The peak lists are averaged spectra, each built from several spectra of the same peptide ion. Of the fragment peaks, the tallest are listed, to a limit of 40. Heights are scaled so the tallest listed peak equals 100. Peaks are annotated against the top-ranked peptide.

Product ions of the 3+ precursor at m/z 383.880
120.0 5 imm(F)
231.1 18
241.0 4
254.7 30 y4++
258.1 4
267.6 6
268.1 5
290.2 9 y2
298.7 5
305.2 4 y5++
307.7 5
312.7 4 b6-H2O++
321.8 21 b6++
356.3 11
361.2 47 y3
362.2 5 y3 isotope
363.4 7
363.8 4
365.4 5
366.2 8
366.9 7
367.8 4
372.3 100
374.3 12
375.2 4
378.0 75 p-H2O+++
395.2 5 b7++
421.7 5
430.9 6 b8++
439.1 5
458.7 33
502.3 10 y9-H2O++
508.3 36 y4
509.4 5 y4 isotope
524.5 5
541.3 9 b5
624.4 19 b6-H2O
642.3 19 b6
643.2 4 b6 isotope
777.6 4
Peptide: KLIDATFADR
How sure: 90%
Could also be: -
Modified residues: none; Intensity explained: 55%; Bonds covered: 4 of 9; Residues whose order the peaks leave open: K1-A5, D9-R10

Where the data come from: Material from Escherichia coli was analysed. Fragmentation | CID. The fragment scans are low resolution (about ±0.5 m/z).